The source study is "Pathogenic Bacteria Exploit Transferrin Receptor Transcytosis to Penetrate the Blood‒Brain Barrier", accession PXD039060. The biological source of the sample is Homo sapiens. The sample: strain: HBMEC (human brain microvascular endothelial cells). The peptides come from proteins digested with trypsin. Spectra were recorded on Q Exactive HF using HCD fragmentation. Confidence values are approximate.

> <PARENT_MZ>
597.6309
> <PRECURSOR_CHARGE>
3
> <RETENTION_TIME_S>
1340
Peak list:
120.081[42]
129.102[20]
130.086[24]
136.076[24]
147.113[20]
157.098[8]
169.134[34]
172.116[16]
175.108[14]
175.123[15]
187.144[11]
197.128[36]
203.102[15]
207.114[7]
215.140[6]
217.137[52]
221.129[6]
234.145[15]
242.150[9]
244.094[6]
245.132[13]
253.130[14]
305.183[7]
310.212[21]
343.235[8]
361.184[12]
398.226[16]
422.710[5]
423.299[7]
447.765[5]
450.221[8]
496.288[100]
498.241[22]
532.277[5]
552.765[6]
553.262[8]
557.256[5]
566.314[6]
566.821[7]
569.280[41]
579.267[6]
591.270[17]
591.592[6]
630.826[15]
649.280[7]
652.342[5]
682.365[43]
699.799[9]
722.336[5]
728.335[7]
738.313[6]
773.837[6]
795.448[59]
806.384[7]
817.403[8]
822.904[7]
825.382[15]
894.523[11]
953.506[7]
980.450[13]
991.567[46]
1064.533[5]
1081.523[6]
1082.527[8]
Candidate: FSVTHHYLVQESTDK [highly likely, 90%]
Mass error: +4.1 ppm
Explained intensity: 17%
Cleavages seen: 5 of 14
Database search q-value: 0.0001
Protein: Rab3 GTPase-activating protein catalytic subunit (RAB3GAP1, Q15042)
Taxon: Homo sapiens
Order taken from the database: F1-H6, Y7-L8, V9-Q10, S12-D14
Fragment assignments: immonium F = 120.081, y1-18 = 129.102, y1-17 = 130.086, immonium Y = 136.076, y1 = 147.113, a2 = 207.114, y4 = 450.221, y5 = 579.267, y7 = 806.384, y9-18 = 1064.533, y9 = 1082.527